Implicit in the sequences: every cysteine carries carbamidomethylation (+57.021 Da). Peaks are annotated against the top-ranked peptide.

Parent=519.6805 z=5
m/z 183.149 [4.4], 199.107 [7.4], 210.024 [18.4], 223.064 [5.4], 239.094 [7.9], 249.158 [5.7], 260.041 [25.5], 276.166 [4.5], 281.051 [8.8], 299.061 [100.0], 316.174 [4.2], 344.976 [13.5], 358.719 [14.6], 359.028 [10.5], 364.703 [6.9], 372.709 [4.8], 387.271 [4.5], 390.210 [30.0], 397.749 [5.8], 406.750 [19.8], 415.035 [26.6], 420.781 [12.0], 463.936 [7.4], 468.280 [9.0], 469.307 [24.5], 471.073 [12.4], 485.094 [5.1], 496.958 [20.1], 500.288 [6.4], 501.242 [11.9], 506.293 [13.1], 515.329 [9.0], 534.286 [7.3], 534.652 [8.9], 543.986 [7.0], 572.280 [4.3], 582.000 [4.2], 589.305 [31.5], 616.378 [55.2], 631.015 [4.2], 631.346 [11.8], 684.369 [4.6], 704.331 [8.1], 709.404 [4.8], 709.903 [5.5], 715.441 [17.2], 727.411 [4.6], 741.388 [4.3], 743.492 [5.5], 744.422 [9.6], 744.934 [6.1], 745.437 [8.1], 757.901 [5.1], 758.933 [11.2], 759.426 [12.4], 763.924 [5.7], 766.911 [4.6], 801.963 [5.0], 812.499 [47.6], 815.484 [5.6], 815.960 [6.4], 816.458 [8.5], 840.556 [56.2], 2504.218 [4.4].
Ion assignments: y2+ = 276.166; b7++ = 372.709; y3+ = 390.210; y4-NH3+ = 501.242; b14+++ = 506.293; b15+++ = 543.986; y5-NH3+ = 572.280; b16+++ = 582.000; y5+ = 589.305; y6+ = 704.331; b13++ = 709.404; b13++ iso1 = 709.903; b14++ = 758.933
Rank 1: RSSSGLRPSKTLFVINFDAQNTR
Posterior probability: 0.90
PTMs: none; Chemical formula: C112H184N36O35; Calculated monoisotopic mass: 2593.3725 Da; Precursor error: -2.4 ppm; Intensity explained: 17%; Cleavages seen: 9 of 22; Precursor neutral mass: 2593.366 Da; Stretches of unproven order: R1-R7, P8-F13, A19-Q20, T22-R23

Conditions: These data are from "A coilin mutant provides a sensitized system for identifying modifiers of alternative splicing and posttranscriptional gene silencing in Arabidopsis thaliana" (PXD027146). organism=Arabidopsis thaliana. The sample: strain: Col-0; material: seedlings; time: 2 weeks old. Protein cleavage by trypsin. Instrument: Q Exactive, HCD.